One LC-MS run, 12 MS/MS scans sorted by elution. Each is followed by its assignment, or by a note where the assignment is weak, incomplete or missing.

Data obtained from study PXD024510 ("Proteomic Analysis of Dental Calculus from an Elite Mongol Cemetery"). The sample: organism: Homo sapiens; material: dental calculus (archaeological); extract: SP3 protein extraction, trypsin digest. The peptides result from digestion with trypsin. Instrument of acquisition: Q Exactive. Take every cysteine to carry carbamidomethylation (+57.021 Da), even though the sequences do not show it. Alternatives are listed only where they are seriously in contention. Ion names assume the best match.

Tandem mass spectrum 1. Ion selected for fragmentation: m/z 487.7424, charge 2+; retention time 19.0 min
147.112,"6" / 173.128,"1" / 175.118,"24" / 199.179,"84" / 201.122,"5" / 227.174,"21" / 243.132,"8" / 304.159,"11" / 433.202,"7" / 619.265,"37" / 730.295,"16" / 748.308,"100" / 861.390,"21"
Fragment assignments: 175.118 = y1, 304.159 = y2, 433.202 = y3, 619.265 = y5, 748.308 = y6, 861.390 = y7, 227.174 = b2, 730.295 = y6-H2O, 199.179 = a2, 243.132 = internal-LE
Proposed sequence: LLEGEEQ(deam)R
Confidence in the match: moderate
Alternatives: LLEGEEER (very weak)

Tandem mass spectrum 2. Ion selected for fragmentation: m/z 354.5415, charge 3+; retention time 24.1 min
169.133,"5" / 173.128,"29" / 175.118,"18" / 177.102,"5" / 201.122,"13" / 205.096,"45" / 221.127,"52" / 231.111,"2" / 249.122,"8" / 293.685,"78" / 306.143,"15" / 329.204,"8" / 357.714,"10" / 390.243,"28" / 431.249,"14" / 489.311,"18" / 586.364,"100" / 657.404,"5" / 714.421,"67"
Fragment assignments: 175.118 = y1, 586.364 = y5, 293.685 = y5^2, 657.404 = y6, 329.204 = y6^2, 714.421 = y7, 357.714 = y7^2
Proposed sequence: LMTGAQALVR at M+2
Confidence in the match: moderate
Alternatives: TFGAVVQALR (very weak)

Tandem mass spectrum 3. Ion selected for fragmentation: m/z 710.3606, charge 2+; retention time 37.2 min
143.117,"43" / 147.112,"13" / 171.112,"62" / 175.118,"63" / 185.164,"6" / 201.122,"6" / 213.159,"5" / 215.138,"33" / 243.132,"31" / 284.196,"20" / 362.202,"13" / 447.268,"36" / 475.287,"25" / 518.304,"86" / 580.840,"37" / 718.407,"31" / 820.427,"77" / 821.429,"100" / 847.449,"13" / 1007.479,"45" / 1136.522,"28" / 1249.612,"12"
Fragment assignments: 147.112 = y1, 362.202 = y3, 475.287 = y4, 718.407 = y7, 847.449 = y8, 1007.479 = y9, 1136.522 = y10, 1249.612 = y11, 171.112 = b2, 284.196 = b3, 143.117 = a2
Proposed sequence: AVLECQ(deam)GSVLTNK
Confidence in the match: very strong
Chemical formula: C59H102N16O22S
Calculated monoisotopic mass: 1418.7075 Da
Precursor mass error: -0.6 ppm

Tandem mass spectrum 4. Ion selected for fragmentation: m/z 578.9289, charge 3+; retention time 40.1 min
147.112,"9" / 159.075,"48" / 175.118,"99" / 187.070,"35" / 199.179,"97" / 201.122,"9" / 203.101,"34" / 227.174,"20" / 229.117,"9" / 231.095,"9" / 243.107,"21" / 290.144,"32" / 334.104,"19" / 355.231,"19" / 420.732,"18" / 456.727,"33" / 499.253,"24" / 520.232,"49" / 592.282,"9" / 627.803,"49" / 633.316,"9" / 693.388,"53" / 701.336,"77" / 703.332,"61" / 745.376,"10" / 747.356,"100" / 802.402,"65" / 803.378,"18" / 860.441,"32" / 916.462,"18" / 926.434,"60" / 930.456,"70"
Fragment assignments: 175.118 = y1, 290.144 = y2, 520.232 = y4, 633.316 = y5, 747.356 = y6, 860.441 = y7, 499.253 = y8^2, 592.282 = y10^2, 627.803 = y11^2, 701.336 = y12^2, 187.070 = b2, 334.104 = b3, 159.075 = a2, 203.101 = internal-TE-CO, 231.095 = internal-TE
Proposed sequence: DAM(ox)FAGEHINITEDR
Confidence in the match: very strong
Chemical formula: C72H111N21O27S
Calculated monoisotopic mass: 1733.7679 Da
Precursor mass error: -1.7 ppm

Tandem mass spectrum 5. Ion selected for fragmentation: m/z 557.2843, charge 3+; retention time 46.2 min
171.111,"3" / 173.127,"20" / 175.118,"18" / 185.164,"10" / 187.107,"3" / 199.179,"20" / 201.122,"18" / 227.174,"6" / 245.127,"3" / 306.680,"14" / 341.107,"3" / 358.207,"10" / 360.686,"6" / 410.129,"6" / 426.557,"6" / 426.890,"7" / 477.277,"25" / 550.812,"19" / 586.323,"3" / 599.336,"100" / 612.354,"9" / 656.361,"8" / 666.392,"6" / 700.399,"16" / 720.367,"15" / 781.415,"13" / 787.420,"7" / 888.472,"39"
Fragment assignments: 175.118 = y1, 612.354 = y5, 306.680 = y5^2, 477.277 = y8^2, 550.812 = y9^2, 599.336 = y10^2, 656.361 = y11^2, 341.107 = b4-H2O, 199.179 = internal-LL-CO, 227.174 = internal-LL, 245.127 = internal-PF, 586.323 = internal-PFLLD
Proposed sequence: EN(deam)GGNPFLLDSPRPR
Confidence in the match: strong
Chemical formula: C72H112N22O24
Calculated monoisotopic mass: 1668.8220 Da
Precursor mass error: +5.4 ppm

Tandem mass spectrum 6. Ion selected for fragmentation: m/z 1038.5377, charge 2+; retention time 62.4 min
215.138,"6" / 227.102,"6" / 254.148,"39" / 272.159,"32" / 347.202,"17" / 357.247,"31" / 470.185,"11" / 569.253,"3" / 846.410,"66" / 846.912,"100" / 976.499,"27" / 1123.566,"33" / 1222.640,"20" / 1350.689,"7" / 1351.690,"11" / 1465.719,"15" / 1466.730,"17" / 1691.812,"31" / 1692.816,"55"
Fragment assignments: 347.202 = y3, 976.499 = y10, 1123.566 = y11, 1222.640 = y12, 1350.689 = y13, 1465.719 = y14, 1691.812 = y16, 846.410 = y16^2, 215.138 = b2, 272.159 = b3, 254.148 = b3-H2O, 227.102 = internal-PE, 470.185 = internal-PEN(deam)Q, 569.253 = internal-PEN(deam)QV, 846.912 = y16^2 isotope, 1466.730 = y14 isotope, 1692.816 = y16 isotope
Proposed sequence: ITGLPEN(deam)QVFGSGTVLDTAR
Confidence in the match: weak
Alternatives: ITGLPENQ(deam)VFGSGTVLDTAR (very weak)

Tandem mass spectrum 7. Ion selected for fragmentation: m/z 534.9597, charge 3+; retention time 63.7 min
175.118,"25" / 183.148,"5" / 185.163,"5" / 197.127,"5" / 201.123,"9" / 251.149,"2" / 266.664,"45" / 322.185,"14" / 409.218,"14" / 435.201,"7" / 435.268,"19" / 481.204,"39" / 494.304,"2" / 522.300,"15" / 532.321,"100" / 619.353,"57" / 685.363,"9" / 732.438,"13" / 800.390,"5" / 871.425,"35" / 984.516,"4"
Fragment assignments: 175.118 = y1, 322.185 = y2, 435.268 = y3, 532.321 = y4, 266.664 = y4^2, 619.353 = y5, 732.438 = y6, 409.218 = b4, 522.300 = b5, 685.363 = b6, 800.390 = b7, 871.425 = b8, 984.516 = b9, 494.304 = a5, 201.123 = internal-TV, 251.149 = internal-HL
Proposed sequence: ATVHLYN(deam)ALSPLFR
Confidence in the match: very strong
Chemical formula: C75H115N19O20
Calculated monoisotopic mass: 1601.8566 Da
Precursor mass error: +0.4 ppm

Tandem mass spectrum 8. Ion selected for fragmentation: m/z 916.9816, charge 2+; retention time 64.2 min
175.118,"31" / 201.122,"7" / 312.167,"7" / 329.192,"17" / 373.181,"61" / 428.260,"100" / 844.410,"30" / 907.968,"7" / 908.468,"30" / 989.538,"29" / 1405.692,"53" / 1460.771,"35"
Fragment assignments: 175.118 = y1, 329.192 = y3, 428.260 = y4, 989.538 = y9, 1460.771 = y14, 373.181 = b3, 844.410 = b8, 1405.692 = b13, 312.167 = y3-NH3, 907.968 = precursor-H2O^2, 908.468 = precursor-NH3^2
Proposed sequence: RTN(deam)TALADLVFSDVPGR
Confidence in the match: strong
Chemical formula: C79H129N23O27
Calculated monoisotopic mass: 1831.9428 Da
Precursor mass error: +3.2 ppm

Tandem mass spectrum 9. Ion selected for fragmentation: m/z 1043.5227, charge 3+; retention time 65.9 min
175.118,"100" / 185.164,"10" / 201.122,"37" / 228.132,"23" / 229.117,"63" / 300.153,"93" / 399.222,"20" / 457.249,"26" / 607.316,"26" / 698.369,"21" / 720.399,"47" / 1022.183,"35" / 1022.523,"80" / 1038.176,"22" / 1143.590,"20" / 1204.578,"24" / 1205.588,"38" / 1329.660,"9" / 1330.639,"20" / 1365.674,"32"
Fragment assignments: 1204.578 = y23^2, 1329.660 = y25^2, 229.117 = b2, 300.153 = b3, 399.222 = b4, 607.316 = b6, 720.399 = b7, 201.122 = a2
Proposed sequence: DLAVAHIAALDYLAGGRDM(ox)AEHVFNVGTGK at M+1
Confidence in the match: weak

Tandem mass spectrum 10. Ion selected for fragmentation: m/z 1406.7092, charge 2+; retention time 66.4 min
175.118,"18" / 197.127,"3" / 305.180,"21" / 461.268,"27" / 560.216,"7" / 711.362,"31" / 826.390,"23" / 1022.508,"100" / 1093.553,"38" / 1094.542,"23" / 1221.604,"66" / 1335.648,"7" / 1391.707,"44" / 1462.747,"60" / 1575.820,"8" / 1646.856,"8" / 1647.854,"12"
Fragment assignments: 305.180 = y3, 461.268 = y5, 711.362 = y7, 826.390 = y8, 1022.508 = y10, 1093.553 = y11, 1221.604 = y13, 1391.707 = y15, 1462.747 = y16, 1575.820 = y17, 1646.856 = y18, 197.127 = b2-H2O, 1647.854 = y18 isotope
Proposed sequence: ITVTNDLDEYAIAGLGAAPVDSYGVGTK at M+2
Confidence in the match: moderate
Alternatives: ITVTN(deam)DLDEYAIAGLGAAPVDSYGVGTK at M+1 (very weak)

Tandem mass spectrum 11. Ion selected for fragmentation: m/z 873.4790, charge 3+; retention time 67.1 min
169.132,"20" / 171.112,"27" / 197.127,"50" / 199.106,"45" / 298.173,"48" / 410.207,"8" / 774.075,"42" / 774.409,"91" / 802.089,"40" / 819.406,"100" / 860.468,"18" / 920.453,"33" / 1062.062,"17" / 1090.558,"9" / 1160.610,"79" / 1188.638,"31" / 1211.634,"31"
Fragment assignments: 860.468 = y8, 1188.638 = y11, 1160.610 = y22^2, 774.075 = y22^3, 197.127 = b2, 298.173 = b3, 169.132 = a2, 774.409 = y22^3 isotope
Proposed sequence: VPTPTGSLTDLTFVAEKEVSVEAVK at M+1
Confidence in the match: weak

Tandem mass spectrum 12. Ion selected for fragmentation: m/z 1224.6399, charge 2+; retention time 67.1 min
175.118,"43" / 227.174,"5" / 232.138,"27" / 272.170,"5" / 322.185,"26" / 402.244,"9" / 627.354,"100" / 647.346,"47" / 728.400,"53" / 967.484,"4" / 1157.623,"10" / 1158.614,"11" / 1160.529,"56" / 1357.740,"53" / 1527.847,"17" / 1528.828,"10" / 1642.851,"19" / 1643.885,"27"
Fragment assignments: 175.118 = y1, 232.138 = y2, 402.244 = y4, 627.354 = y6, 728.400 = y7, 1157.623 = y11, 1357.740 = y13, 1527.847 = y15, 1642.851 = y16
Proposed sequence: LDYNDALDGISLTNTITPQGLGR at M+1
Confidence in the match: strong
Chemical formula: C105H171N29O38
Calculated monoisotopic mass: 2446.2340 Da